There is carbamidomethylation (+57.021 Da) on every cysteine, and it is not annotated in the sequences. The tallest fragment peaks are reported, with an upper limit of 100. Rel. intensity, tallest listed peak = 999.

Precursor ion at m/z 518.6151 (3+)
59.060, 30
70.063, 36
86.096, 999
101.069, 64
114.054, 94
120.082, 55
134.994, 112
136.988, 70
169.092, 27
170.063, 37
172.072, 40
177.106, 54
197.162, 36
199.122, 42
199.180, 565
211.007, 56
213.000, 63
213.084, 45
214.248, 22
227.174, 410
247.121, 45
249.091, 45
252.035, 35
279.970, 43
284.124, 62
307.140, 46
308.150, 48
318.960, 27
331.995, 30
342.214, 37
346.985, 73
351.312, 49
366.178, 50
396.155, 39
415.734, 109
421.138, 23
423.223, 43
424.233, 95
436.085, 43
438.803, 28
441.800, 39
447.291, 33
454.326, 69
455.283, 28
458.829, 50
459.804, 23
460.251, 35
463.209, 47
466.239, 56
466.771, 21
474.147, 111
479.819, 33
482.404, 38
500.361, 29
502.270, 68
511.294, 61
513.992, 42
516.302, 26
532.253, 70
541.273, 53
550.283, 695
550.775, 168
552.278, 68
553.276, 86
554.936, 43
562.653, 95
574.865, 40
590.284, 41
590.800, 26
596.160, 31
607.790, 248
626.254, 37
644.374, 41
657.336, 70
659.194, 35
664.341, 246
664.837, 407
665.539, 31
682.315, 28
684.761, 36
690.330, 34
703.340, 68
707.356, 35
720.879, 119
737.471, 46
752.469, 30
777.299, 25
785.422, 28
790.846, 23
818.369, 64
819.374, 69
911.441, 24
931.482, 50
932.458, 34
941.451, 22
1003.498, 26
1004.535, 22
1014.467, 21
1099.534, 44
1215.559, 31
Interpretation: LLLDPAIHEEFTR
Estimated probability: 99%
Next best: nothing close
Modifications: none
Molecular formula: C71H112N18O21
Theoretical neutral mass: 1552.8249 Da
Intensity explained: 47%
Cleavages seen: 7 of 12
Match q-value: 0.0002
Order not shown by the fragments: P5-A6, H8-E9, E10-R13
What each peak is:
* 70.063 = imm. P
* 86.096 = imm. L/I
* 120.082 = imm. F
* 199.180 = a2
* 227.174 = b2
* 284.124 = int DPA
* 455.283 = b4
* 466.239 = y7(2+)
* 541.273 = y9-H2O(2+)
* 550.283 = y9(2+)
* 552.278 = y4
* 607.790 = y10(2+)
* 664.341 = y11(2+)
* 720.879 = y12(2+)
* 818.369 = y6
* 1099.534 = y9

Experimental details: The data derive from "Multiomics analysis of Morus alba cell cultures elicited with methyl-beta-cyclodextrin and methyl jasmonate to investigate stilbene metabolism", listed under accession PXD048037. Taxonomy: Morus alba. Recorded for this sample: material: suspension culture cells; extract: total protein, phenol extraction, tryptic digest; time: 72 h. The protease used was trypsin. Spectra from 6550 iFunnel Q-TOF LC/MS, fragmentation method CID.